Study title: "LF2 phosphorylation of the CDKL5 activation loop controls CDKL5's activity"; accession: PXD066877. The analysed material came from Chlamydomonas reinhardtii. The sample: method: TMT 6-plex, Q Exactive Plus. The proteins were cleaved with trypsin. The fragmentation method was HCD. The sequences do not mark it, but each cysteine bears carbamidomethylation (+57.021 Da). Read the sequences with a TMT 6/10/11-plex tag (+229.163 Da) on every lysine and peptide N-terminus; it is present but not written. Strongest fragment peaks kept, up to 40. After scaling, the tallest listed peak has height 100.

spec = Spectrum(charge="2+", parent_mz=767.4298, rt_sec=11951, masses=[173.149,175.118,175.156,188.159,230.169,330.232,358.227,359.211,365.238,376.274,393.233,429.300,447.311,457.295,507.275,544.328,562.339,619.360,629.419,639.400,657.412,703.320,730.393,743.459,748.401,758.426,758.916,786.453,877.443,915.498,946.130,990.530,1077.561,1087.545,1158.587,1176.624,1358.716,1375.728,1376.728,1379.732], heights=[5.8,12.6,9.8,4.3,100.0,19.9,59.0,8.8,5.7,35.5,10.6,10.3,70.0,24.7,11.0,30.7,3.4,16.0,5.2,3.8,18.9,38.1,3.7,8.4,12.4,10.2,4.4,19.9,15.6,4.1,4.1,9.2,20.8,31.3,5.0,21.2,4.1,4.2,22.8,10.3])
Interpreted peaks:
* 376.274 = y1
* 447.311 = y2
* 562.339 = y3
* 619.360 = y4
* 748.401 = y5
* 877.443 = y6
* 990.530 = y7
* 1077.561 = y8
* 1176.624 = y9
* 358.227 = b1
* 457.295 = b2
* 544.328 = b3
* 657.412 = b4
* 786.453 = b5
* 915.498 = b6
* 1087.545 = b8
* 1158.587 = b9
* 730.393 = y5-H2O
* 639.400 = b4-H2O
* 330.232 = a1
* 429.300 = a2
* 629.419 = a4
* 758.426 = prec-H2O^2
* 758.916 = prec-NH3^2
* 230.169 = whole tag
Interpretation: QVSIEEGDAK, high, 99%
Formula: C60[13C]8H114N14[15N]2O23; Theoretical neutral mass: 1532.8452 Da; Error: -0.1 ppm; Explained intensity: 78%; Bond coverage: 9 of 9; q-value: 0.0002; Taxon: Chlamydomonas reinhardtii; Residues whose order the peaks leave open: none